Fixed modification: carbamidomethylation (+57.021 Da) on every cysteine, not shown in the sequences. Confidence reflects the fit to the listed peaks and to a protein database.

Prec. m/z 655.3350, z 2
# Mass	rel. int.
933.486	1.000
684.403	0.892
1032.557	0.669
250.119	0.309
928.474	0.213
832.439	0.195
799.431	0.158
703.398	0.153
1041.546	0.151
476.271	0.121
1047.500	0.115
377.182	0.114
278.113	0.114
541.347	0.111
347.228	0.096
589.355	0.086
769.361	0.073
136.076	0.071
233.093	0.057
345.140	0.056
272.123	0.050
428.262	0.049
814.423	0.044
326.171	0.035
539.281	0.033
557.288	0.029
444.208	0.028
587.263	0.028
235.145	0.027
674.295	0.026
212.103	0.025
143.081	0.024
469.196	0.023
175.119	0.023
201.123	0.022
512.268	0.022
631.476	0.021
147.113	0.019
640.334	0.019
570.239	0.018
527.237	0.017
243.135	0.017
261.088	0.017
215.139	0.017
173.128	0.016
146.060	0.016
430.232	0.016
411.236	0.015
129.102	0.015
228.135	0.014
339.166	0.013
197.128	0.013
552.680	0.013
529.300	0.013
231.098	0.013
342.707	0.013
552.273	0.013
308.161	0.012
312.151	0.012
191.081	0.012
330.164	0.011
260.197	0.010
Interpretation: NYVTENIESIK (high, 99%)
Mods: none; Monoisotopic mass: 1308.6561 Da; Matched intensity: 57%; Neutral mass: 1308.655 Da; Stretches of unproven order: N1-Y2
Interpreted peaks: 933.486 (y8), 1032.557 (y9), 250.119 (a2), 832.439 (y7), 703.398 (y6), 476.271 (y4), 377.182 (b3), 278.113 (b2), 347.228 (y3), 589.355 (y5), 136.076 (imm. Y), 345.140 (TEN internal), 814.423 (y7-H2O), 444.208 (VTEN internal), 201.123 (VT internal), 147.113 (y1), 243.135 (IE internal), 261.088 (b2-NH3), 215.139 (IE-CO internal), 173.128 (VT-CO internal), 129.102 (y1-H2O), 228.135 (NI internal), 231.098 (TE internal), 330.164 (VTE internal), 260.197 (y2)

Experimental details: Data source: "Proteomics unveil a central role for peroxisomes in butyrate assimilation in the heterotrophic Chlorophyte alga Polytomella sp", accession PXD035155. Sample: Polytomella sp. SAG 198.80. Sample details: strain: SAG 198.80; material: cells; medium: HBP medium with butyrate (1 gC/L); time: exponential growth phase. Protease: trypsin. The mass spectrometer used for acquisition was Q Exactive HF.